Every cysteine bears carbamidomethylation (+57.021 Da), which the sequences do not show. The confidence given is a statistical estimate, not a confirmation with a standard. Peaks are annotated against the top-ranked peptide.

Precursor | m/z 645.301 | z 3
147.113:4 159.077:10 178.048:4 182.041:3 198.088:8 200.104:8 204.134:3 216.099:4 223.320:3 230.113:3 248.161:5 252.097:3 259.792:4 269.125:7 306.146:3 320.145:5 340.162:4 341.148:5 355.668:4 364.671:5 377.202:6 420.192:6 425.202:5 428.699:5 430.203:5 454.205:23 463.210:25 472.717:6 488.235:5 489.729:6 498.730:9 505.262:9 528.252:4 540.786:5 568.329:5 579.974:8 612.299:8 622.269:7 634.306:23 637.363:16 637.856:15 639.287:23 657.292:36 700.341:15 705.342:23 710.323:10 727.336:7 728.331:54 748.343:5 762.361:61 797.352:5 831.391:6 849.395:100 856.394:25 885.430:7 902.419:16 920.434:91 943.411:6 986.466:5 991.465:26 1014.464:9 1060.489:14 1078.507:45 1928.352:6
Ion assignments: 147.113 = y1 | 159.077 = int(SA) | 198.088 = int(QS-H2O) | 200.104 = int(QA) | 216.099 = int(QS) | 230.113 = int(QT) | 320.145 = b6-H2O(2+) | 355.668 = b7-H2O(2+) | 364.671 = b7(2+) | 377.202 = y3 | 420.192 = b8-NH3(2+) | 425.202 = y8(2+) | 428.699 = b8(2+) | 454.205 = b4-H2O | 463.210 = b9-H2O(2+) | 488.235 = y4-NH3 | 498.730 = b10-H2O(2+) | 505.262 = y4 | 634.306 = y5 | 639.287 = precursor-H2O(3+) | 657.292 = b6 | 700.341 = a7 | 705.342 = y6 | 710.323 = b7-H2O | 728.331 = b7 | 762.361 = y7 | 831.391 = y8-H2O | 849.395 = y8 | 856.394 = b8 | 902.419 = y9-H2O | 920.434 = y9 | 943.411 = b9 | 986.466 = a10 | 991.465 = y10 | 1014.464 = b10 | 1060.489 = y11-H2O | 1078.507 = y11
Candidates, best first:
  EERGGQAQSAASGAEQTEK [98%]
Theoretical neutral mass: 1932.8773 Da; Bonds covered: 12 of 18

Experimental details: Organism(s): Homo sapiens. Sample details: strain: U2OS; treatment: untreated; time: 0 h; extract: His10-SUMO-2 conjugate purification (denaturing). Proteolysis: trypsin. The fragmentation method was HCD.